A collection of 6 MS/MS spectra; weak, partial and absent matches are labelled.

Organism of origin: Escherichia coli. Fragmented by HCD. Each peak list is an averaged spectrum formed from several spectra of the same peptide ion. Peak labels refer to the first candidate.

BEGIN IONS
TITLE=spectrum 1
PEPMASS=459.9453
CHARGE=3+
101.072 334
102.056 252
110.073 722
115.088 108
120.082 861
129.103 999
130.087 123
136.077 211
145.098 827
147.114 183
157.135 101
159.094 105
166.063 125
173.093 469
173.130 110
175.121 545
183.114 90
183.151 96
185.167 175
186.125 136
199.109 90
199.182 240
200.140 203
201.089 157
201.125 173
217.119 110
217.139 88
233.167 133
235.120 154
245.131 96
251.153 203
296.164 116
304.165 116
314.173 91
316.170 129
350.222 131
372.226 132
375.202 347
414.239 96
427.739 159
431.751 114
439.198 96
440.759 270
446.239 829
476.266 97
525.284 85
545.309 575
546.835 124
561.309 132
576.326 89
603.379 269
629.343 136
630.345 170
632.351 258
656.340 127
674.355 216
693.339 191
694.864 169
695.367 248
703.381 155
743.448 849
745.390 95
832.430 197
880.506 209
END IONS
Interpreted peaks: y1 +R at 175.121, y2 +E at 304.165, y6 at 743.448, y6²⁺ at 372.226, y7 +H at 880.506, y7²⁺ at 440.759, y9²⁺ +VI at 546.835, y10²⁺ +L at 603.379, b2 +TA at 173.093, y7-H2O²⁺ at 431.751, a2 at 145.098, VIH internal at 350.222, immonium E at 102.056, immonium H at 110.073
Putative peptide: TALVIHPTLKER (99%)
Source protein: Uncharacterized protein YgaC (ygaC, P0AD53); Stretches of unproven order: T1-A2, V4-I5, P7-K10

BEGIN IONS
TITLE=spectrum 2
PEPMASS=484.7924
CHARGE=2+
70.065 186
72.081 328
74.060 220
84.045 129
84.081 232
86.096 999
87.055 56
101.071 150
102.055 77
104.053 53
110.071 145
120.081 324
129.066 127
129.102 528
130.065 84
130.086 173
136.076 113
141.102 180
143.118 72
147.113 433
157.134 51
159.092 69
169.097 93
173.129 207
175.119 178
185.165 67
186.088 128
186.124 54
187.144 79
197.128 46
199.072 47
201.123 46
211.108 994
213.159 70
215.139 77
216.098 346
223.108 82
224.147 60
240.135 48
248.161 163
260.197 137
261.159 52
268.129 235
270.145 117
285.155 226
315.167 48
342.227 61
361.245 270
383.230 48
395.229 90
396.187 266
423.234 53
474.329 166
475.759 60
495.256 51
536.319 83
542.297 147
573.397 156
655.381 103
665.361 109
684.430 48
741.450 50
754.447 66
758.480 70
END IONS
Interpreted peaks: b2 +TL at 215.139, b7 at 655.381, b8 +V at 754.447, b2-H2O at 197.128, a1 at 74.060, a2 at 187.144, immonium P at 70.065, immonium V at 72.081, immonium L/I at 86.096, immonium N at 87.055
Putative peptide: TLVAGVNVPV (90%)
Source protein: 1-(5-phosphoribosyl)-5-[(5-phosphoribosylamino)methylideneamino] imidazole-4-carboxamide isomerase (hisA, P10371); Stretches of unproven order: T1-L2, V3-N7, P9-V10

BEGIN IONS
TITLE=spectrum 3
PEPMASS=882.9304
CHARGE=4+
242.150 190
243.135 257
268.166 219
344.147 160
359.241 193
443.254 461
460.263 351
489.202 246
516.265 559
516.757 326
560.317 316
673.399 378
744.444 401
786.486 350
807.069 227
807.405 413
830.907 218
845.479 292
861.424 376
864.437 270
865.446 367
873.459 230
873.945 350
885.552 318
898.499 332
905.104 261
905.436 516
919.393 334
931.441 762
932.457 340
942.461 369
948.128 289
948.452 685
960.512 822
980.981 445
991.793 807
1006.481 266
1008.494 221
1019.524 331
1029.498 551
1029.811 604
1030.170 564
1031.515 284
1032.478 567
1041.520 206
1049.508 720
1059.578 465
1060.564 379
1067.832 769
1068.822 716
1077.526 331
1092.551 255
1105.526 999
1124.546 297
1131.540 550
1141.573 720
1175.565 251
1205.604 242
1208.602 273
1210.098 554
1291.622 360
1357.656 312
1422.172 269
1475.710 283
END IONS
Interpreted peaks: y3 +ERR at 460.263, y8 at 1031.515, y8²⁺ at 516.265, y15²⁺ at 931.441, y16²⁺ +V at 980.981, y17²⁺ +H at 1049.508, y19²⁺ +AL at 1141.573, y20²⁺ +H at 1210.098, y20³⁺ at 807.069, y21²⁺ +Y at 1291.622, y21³⁺ at 861.424, y22³⁺ +M at 905.104, y23³⁺ +E at 948.128, y24³⁺ +M at 991.793, y25³⁺ +I at 1029.498, y26³⁺ +D at 1067.832, y27³⁺ +I at 1105.526, b4 at 443.254, DIME internal at 489.202, y20³⁺+i at 807.405, y22³⁺+i at 905.436, y23³⁺+i at 948.452
Putative peptide: TIIDIMEMYHALHVSWSNLQDQQSIDERR (99%)
Source protein: UPF0304 protein YfbU (yfbU, P0A8W8); Stretches of unproven order: T1-I2, A11-L12, S15-D21, Q22-D26, E27-R29

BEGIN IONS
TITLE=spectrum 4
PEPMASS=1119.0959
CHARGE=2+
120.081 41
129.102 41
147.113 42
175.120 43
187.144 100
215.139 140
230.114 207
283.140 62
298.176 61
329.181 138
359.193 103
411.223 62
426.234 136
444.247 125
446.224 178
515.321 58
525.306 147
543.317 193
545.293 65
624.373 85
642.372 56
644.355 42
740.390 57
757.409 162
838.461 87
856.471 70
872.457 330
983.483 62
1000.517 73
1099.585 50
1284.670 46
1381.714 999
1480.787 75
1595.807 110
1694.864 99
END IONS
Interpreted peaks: y1 +K at 147.113, y3 +PD at 359.193, y4 +S at 446.224, y5 +V at 545.293, y6 +V at 644.355, y8 +PM at 872.457, y9 +Q at 1000.517, y10 +V at 1099.585, y12 +GQ at 1284.670, y13 +P at 1381.714, y14 +V at 1480.787, y15 +D at 1595.807, y16 +V at 1694.864, b2 +TL at 215.139, b4 +TQ at 444.247, b5 +V at 543.317, b6 +V at 642.372, b7 +D at 757.409, b8 +V at 856.471, y1-H2O at 129.102, y9-NH3 at 983.483, b3-H2O at 298.176, b4-H2O at 426.234, b5-H2O at 525.306, b6-H2O at 624.373, b7-NH3 at 740.390, b8-H2O at 838.461, a2 at 187.144, a5 at 515.321, TQ internal at 230.114, PGQ internal at 283.140, TQV internal at 329.181, VDVP internal at 411.223
Putative peptide: TLTQVVDVPGQVQPMVVSPDK (99%)
Source protein: 6-phosphogluconolactonase (pgl, P52697); Stretches of unproven order: T1-L2, T3-Q4, G10-Q11, P14-M15, P19-D20

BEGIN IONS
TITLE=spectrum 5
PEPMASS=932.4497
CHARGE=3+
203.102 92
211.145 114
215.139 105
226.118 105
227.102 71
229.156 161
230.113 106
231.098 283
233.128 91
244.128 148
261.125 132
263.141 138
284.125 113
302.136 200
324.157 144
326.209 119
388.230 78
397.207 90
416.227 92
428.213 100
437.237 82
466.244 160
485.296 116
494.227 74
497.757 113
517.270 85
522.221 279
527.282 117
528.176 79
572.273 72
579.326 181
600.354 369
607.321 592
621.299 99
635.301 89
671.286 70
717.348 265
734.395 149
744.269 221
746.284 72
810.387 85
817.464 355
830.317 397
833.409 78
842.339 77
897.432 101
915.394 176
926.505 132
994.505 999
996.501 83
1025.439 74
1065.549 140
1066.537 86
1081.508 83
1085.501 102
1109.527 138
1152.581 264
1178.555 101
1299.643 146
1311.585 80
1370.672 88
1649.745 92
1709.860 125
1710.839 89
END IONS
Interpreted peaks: y5 at 621.299, y6 +L at 734.395, y8 +PY at 994.505, y8²⁺ at 497.757, y9 +A at 1065.549, y10 +S at 1152.581, y11 +F at 1299.643, y12 +A at 1370.672, y15 +PEI at 1709.860, b2 +TE at 231.098, b3 +A at 302.136, y6-NH3 at 717.348, b3-H2O at 284.125, b4-H2O at 397.207, a2 at 203.102, EAIN internal at 428.213, y9+i at 1066.537, y15+i at 1710.839
Putative peptide: TEAINAN(+0.98)YHAPEIAFSAPYLSEMVR (50%); or TEAIN(+0.98)ANYHAPEIAFSAPYLSEMVR (40%)
The doubt is over which residue is modified.
Source protein: Penicillin-binding protein 1A (mrcA, P02918)

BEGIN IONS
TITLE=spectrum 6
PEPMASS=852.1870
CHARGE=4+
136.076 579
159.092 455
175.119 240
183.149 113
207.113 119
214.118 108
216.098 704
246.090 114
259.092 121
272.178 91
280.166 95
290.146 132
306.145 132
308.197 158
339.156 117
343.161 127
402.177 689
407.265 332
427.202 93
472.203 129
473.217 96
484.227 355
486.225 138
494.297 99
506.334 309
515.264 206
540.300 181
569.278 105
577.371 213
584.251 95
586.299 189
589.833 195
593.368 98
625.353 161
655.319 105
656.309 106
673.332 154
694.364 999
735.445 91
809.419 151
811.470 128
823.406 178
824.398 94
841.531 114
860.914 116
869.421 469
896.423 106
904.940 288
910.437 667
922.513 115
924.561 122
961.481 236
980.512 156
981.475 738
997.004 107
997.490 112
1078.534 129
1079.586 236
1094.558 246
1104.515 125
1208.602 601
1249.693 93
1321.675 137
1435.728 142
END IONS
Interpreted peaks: y1 +R at 175.119, y2 +D at 290.146, y3 +H at 427.202, y4 +G at 484.227, y6 +PI at 694.364, y7 +E at 823.406, y8 +S at 910.437, y9 +A at 981.475, y10 +L at 1094.558, y11 +N at 1208.602, y12 +I at 1321.675, y13 +N at 1435.728, y19²⁺ at 997.490, b2 +TN at 216.098, b3 +W at 402.177, b4 +L at 515.264, b5 +A at 586.299, b6 +S at 673.332, b9 +PPL at 980.512, b10 +V at 1079.586, b12 +VA at 1249.693, y16-H2O²⁺ at 860.914, y17-H2O²⁺ at 896.423, b5-NH3 at 569.278, b6-H2O at 655.319, b6-NH3 at 656.309, MN internal at 246.090, AYA internal at 306.145, PPL internal at 308.197, PPLV internal at 407.265, MNIN internal at 473.217, PPLVV internal at 506.334, PPLVVA internal at 577.371, immonium Y at 136.076, immonium W at 159.092, y7+i at 824.398
Putative peptide: TNWLASPPLVVAYALAGN(+0.98)MNINLASEPIGHDR (85%); or TNWLASPPLVVAYALAGNMN(+0.98)INLASEPIGHDR (15%)
The doubt is over which residue is modified.
Source protein: Aconitate hydratase A (acnA, P25516); Stretches of unproven order: T1-N2, P7-L9, V11-A12, A14-M19, P27-I28